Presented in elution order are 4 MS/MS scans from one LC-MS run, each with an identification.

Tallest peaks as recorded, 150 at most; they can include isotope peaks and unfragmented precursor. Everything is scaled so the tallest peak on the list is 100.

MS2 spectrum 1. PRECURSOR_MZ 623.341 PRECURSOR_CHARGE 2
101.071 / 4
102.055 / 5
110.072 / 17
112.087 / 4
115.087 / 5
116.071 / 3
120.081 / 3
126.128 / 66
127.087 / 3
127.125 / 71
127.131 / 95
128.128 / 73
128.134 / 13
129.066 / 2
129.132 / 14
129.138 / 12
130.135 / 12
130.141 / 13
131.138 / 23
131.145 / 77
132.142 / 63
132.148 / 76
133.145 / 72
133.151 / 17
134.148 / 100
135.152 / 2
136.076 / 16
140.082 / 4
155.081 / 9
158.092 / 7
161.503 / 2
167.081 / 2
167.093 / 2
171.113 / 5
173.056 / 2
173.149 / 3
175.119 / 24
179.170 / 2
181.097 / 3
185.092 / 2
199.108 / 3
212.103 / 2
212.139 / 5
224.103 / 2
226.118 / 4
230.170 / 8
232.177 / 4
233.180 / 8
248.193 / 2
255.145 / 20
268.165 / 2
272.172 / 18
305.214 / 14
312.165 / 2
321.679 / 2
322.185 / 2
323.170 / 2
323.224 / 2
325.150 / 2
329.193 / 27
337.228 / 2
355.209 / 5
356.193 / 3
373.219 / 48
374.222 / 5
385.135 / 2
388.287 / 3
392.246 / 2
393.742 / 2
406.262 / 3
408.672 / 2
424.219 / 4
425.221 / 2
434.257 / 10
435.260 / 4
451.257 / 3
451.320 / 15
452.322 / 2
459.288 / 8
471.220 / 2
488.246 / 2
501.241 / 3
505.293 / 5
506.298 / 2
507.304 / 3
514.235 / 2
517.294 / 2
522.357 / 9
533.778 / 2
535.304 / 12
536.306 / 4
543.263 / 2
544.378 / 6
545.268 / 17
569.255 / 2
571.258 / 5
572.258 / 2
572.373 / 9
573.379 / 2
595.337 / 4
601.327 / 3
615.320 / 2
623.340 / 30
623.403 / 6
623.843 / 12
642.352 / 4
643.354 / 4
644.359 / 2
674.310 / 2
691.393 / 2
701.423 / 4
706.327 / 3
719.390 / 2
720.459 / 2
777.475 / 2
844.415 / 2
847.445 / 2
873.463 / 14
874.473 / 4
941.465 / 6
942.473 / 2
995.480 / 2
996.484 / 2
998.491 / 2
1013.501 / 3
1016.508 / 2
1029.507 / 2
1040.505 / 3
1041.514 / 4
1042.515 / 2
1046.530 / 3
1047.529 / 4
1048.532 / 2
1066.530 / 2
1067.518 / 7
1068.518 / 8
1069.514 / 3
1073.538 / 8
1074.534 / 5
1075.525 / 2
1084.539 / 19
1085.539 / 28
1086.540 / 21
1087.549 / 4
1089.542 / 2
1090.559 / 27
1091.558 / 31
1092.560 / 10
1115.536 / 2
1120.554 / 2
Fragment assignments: 134.148 reporter | 127.131 reporter | 131.145 reporter | 132.148 reporter | 128.128 reporter | 133.145 reporter | 127.125 reporter | 126.128 reporter | 132.142 reporter | 373.219 y3 | 623.340 precursor++ | 175.119 y1 | 131.138 reporter | 255.145 y2-NH3 | 272.172 y2 | 545.268 y5 | 133.151 reporter | 873.463 b6 | 305.214 whole tag | 129.132 reporter | 128.134 reporter | 130.141 reporter | 130.135 reporter | 129.138 reporter | 623.843 precursor++ 13C | 572.373 b3 | 459.288 b2 | 158.092 y1-NH3 | 544.378 a3 | 355.209 y3-H2O | 102.055 immonium E | 374.222 y3 13C | 112.087 immonium R-NH3 | 874.473 b6 13C | 356.193 y3-NH3 | 844.415 y8 | 674.310 y6 | 488.246 y4 | 471.220 y4-NH3 | 135.152 reporter | 573.379 b3 13C
Shortlist: {"[TMTpro]-PGIEGDTPR": "secure, 99%"}
Share of listed intensity explained: 66%

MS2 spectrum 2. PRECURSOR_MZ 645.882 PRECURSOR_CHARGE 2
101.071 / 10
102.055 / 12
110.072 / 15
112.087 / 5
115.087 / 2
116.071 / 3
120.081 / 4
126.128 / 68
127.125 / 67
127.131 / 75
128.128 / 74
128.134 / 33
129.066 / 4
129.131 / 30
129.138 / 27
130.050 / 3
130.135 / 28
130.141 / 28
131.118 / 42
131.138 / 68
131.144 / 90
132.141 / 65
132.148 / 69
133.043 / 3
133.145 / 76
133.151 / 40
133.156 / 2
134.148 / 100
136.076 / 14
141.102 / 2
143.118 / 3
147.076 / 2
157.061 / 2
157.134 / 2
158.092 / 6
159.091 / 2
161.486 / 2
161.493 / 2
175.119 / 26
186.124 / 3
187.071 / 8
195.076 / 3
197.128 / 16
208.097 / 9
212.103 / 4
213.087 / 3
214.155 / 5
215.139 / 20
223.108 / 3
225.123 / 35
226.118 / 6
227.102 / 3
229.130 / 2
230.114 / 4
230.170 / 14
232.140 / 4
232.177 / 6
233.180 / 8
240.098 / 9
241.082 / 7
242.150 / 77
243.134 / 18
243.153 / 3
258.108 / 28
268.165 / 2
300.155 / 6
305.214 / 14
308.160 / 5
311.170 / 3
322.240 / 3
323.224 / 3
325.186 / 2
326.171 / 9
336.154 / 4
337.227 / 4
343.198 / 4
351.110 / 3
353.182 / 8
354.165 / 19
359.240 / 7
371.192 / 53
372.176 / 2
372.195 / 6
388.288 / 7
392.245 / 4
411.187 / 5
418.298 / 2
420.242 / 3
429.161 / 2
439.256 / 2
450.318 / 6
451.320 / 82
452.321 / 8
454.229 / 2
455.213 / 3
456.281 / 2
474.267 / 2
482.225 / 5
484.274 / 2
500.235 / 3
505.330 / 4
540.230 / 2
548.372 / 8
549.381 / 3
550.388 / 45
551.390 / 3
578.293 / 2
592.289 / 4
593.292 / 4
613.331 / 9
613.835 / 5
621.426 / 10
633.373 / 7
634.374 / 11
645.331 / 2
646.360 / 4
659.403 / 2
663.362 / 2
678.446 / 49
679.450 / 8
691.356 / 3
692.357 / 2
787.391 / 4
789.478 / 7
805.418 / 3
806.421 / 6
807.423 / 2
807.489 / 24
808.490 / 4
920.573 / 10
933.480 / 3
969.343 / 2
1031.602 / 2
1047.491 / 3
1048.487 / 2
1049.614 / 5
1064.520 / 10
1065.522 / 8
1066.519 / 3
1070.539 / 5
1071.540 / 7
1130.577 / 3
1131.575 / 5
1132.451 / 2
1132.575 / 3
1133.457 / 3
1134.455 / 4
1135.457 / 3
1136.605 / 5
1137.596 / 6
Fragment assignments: 134.148 reporter | 131.144 reporter | 451.320 y1 | 242.150 b2 | 133.145 reporter | 127.131 reporter | 128.128 reporter | 132.148 reporter | 126.128 reporter | 131.138 reporter | 127.125 reporter | 132.141 reporter | 371.192 b3 | 678.446 y4 | 550.388 y2 | 133.151 reporter | 225.123 b2-NH3 | 128.134 reporter | 129.131 reporter | 130.135 reporter | 258.108 internal-QE | 130.141 reporter | 129.138 reporter | 807.489 y5 | 215.139 internal-EL-CO | 354.165 b3-NH3 | 243.134 internal-EL | 305.214 whole tag | 102.055 immonium E | 101.071 immonium Q | 621.426 y3 | 920.573 y6 | 240.098 internal-QE-H2O | 353.182 b3-H2O | 452.321 y1 13C | 187.071 internal-EG | 679.450 y4 13C | 789.478 y5-H2O | 300.155 internal-LEG | 372.195 b3 13C | 1049.614 y7 | 214.155 a2 | 129.066 internal-GA | 343.198 a3 | 230.114 internal-QE-CO | 808.490 y5 13C | 500.235 internal-QELE | 551.390 y2 13C | 243.153 b2 13C | 1031.602 y7-H2O | 484.274 b4 | 372.176 internal-ELE | 456.281 a4 | 133.156 reporter
Shortlist: {"LQELEGAVK[TMTpro]": "secure, 99%"}
Share of listed intensity explained: 76%

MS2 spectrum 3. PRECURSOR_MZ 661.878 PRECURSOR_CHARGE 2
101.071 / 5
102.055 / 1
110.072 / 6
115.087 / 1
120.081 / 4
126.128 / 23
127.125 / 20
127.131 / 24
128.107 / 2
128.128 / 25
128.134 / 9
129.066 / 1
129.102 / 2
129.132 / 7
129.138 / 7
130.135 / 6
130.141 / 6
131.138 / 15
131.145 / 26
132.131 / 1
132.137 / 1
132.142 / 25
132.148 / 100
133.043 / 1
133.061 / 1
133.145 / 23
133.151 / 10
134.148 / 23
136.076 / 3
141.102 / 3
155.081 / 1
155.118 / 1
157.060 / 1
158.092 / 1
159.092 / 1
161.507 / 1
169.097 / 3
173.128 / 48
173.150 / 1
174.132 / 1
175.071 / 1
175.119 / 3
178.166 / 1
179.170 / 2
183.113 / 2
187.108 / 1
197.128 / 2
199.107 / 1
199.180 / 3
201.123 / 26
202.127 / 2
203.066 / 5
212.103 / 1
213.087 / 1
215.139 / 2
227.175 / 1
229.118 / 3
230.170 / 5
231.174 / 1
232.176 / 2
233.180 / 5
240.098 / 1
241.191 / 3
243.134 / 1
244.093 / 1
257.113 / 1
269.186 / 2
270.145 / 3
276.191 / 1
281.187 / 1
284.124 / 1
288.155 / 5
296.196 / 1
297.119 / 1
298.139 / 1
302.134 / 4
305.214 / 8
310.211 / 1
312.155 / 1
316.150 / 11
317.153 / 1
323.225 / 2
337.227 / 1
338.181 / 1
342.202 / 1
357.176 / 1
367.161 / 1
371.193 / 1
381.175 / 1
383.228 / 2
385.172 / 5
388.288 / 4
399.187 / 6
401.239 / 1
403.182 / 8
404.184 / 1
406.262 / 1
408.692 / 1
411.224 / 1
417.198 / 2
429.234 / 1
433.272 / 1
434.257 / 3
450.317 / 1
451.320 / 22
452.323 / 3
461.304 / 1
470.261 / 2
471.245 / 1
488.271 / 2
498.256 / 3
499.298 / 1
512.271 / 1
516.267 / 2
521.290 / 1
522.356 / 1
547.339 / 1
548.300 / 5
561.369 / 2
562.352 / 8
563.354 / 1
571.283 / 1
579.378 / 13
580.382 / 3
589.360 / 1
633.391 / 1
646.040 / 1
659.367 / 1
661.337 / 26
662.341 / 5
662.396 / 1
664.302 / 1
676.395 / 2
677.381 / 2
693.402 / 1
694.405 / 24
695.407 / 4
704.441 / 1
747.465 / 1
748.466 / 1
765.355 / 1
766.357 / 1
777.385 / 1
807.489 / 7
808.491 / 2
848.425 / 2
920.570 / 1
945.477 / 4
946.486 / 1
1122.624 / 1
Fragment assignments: 132.148 reporter | 173.128 a2 | 201.123 b2 | 131.145 reporter | 128.128 reporter | 132.142 reporter | 694.405 y3 | 127.131 reporter | 134.148 reporter | 133.145 reporter | 126.128 reporter | 451.320 y1 | 127.125 reporter | 131.138 reporter | 579.378 y2 | 316.150 internal-SDL | 133.151 reporter | 128.134 reporter | 305.214 whole tag | 403.182 b4 | 562.352 y2-NH3 | 129.132 reporter | 129.138 reporter | 807.489 y4 | 130.135 reporter | 130.141 reporter | 101.071 immonium Q | 203.066 internal-SD | 288.155 b3 | 385.172 b4-H2O | 695.407 y3 13C | 302.134 internal-VSD | 229.118 internal-DL | 498.256 b5-H2O | 199.180 internal-LI-CO | 169.097 internal-VS-H2O | 452.323 y1 13C | 270.145 b3-H2O | 580.382 y2 13C | 488.271 a5 | 516.267 b5 | 183.113 b2-H2O | 470.261 internal-LIDQ | 676.395 y3-H2O | 561.369 y2-H2O | 808.491 y4 13C | 202.127 b2 13C | 677.381 y3-NH3 | 174.132 a2 13C | 563.354 y2-NH3 13C | 187.108 internal-VS | 227.175 internal-LI | 298.139 internal-SDL-H2O | 284.124 internal-VSD-H2O | 429.234 internal-SDLI | 920.570 y5 | 132.137 reporter | 404.184 b4 13C | 317.153 internal-SDL 13C | 175.071 internal-SD-CO | 342.202 internal-DLI | 1122.624 y7 | 357.176 internal-IDQ | 244.093 internal-DQ
Shortlist: {"TVSDLIDQK[TMTpro]": "secure, 99%"}
Share of listed intensity explained: 79%

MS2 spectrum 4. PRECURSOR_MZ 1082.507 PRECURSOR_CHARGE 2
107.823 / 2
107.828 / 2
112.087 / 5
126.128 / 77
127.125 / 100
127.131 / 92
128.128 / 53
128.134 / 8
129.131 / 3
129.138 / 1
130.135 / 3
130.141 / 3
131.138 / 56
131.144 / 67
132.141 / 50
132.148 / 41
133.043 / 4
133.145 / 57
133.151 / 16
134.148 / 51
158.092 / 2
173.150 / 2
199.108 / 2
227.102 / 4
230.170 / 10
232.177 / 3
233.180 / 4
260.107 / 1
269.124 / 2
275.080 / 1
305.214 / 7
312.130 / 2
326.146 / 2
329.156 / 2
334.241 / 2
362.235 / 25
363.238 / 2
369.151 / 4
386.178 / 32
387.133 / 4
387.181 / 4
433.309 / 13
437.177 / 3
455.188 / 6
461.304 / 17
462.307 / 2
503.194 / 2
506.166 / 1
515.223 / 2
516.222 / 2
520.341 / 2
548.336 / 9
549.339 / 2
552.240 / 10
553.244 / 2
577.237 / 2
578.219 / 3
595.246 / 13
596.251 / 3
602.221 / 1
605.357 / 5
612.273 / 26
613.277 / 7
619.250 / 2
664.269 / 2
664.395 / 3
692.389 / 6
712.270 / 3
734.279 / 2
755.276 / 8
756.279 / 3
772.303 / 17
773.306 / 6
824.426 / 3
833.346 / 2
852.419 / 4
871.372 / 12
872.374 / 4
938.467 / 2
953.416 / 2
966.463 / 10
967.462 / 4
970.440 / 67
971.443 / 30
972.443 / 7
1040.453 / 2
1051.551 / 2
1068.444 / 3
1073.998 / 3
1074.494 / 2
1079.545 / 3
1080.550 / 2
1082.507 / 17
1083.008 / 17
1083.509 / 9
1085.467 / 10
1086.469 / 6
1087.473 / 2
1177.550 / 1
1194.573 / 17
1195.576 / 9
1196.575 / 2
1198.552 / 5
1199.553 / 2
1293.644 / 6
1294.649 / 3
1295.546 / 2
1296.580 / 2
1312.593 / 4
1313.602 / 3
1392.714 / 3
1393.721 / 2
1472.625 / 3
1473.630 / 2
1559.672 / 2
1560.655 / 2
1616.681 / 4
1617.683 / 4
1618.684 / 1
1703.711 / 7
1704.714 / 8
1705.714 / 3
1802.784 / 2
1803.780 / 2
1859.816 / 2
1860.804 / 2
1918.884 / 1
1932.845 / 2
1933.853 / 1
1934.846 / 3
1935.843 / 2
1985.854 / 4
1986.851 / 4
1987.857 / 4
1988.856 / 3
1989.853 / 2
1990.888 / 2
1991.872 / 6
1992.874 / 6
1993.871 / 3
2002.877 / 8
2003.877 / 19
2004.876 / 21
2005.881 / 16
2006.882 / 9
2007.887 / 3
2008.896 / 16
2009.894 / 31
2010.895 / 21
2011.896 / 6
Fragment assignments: 127.125 reporter | 127.131 reporter | 126.128 reporter | 131.144 reporter | 970.440 y9 | 133.145 reporter | 131.138 reporter | 128.128 reporter | 134.148 reporter | 132.141 reporter | 132.148 reporter | 386.178 y4 | 971.443 y9 13C | 612.273 y6 | 362.235 b1 | 1083.008 precursor++ 13C | 1082.507 precursor++ | 772.303 y7 | 461.304 b2 | 1194.573 b9 | 133.151 reporter | 595.246 y6-NH3 | 433.309 a2 | 871.372 y8 | 1085.467 y10 | 966.463 b7 | 1195.576 b9 13C | 548.336 b3 | 1083.509 precursor++ 13C2 | 1704.714 y16 13C | 755.276 y7-NH3 | 128.134 reporter | 1703.711 y16 | 613.277 y6 13C | 972.443 y9 13C2 | 305.214 whole tag | 692.389 b5 | 1086.469 y10 13C | 1293.644 b10 | 773.306 y7 13C | 605.357 b4 | 112.087 immonium R-NH3 | 1198.552 y11 | 1616.681 y15 | 872.374 y8 13C | 387.181 y4 13C | 1312.593 y12 | 1617.683 y15 13C | 387.133 internal-C[Carbamidomethyl]PE | 227.102 internal-PE | 369.151 y4-NH3 | 967.462 b7 13C | 133.043 immonium C(cam) | 852.419 b6 | 1079.545 b8 | 1392.714 b11 | 596.251 y6-NH3 13C | 756.279 y7-NH3 13C | 1068.444 y10-NH3 | 130.135 reporter | 1073.998 precursor-NH3++ | 130.141 reporter | 1294.649 b10 13C | 824.426 a6 | 129.131 reporter | 1705.714 y16 13C2 | 1313.602 y12 13C | 1472.625 y13 | 664.395 a5 | 462.307 b2 13C | 312.130 y3-NH3 | 199.108 internal-PE-CO | 1473.630 y13 13C | 515.223 y5 | 520.341 a3 | 1393.721 b11 13C | 158.092 y1-NH3 | 1080.550 b8 13C | 334.241 a1 | 1802.784 y17 | 1199.553 y11 13C | 1196.575 b9 13C2 | 363.238 b1 13C | 938.467 a7 | 549.339 b3 13C | 1087.473 y10 13C2 | 1074.494 precursor-NH3++ 13C | 1051.551 a8 | 329.156 y3 | 1803.780 y17 13C | 953.416 y9-NH3 | 516.222 y5 13C | 503.194 internal-C[Carbamidomethyl]NID | 275.080 internal-C[Carbamidomethyl]N | 260.107 internal-VC[Carbamidomethyl] | 129.138 reporter | 1177.550 b9-NH3 | 1618.684 y15 13C2
Shortlist: {"[TMTpro]-GVSGSC[Carbamidomethyl]NIDVVC[Carbamidomethyl]PEGD[Dehydrated]GR": "probable, 90%"}
Share of listed intensity explained: 82%

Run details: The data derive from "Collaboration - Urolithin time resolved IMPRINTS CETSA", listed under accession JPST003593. Sample origin: Homo sapiens. Sample conditions: strain: HEK293; material: cells; fraction: 2. The digestion used trypsin. The peptide ions were fragmented by HCD; the mass spectrometer was Q Exactive.